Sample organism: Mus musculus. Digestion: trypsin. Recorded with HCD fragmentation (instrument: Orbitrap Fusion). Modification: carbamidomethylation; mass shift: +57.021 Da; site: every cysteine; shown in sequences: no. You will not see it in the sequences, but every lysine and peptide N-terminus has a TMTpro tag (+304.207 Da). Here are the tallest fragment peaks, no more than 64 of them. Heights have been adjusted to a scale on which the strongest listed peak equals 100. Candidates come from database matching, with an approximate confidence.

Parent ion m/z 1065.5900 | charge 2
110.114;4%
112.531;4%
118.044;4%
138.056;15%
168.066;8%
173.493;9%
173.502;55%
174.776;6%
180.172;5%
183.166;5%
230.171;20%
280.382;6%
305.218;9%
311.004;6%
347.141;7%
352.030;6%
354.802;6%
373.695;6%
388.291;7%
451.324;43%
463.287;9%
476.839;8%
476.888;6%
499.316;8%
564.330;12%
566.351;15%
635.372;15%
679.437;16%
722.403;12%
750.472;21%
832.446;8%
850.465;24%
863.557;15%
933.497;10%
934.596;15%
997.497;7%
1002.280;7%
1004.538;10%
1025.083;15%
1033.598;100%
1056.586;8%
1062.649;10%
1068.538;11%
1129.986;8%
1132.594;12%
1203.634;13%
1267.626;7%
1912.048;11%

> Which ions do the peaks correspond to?
y1 (451.324); y2 (566.351); y3 (679.437); y4 (750.472); y5 (863.557); y6 (934.596); y7 (1062.649); b2 (463.287); b3 (564.330); b4 (635.372); b5 (722.403); b6 (850.465); b7 (997.497); b8 (1068.538); b10 (1267.626); b6-H2O (832.446); b7-CH4SO (933.497); b8-CH4SO (1004.538); b9-CH4SO (1132.594); b10-CH4SO (1203.634); precursor-CH4SO 2+ (1033.598); precursor-H2O 2+ (1056.586); int. QM[Oxidation]A (347.141); intact tag (305.218)

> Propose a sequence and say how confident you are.
GTTASQM[Oxidation]AQALALDK [99%]

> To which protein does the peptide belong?
Serpin B6 (Serpinb6, Q60854), residues 47 to 61; it is shared, with other genes numbering 1.

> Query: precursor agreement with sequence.
The calculated m/z is 1065.5897, so the error is +0.3 ppm.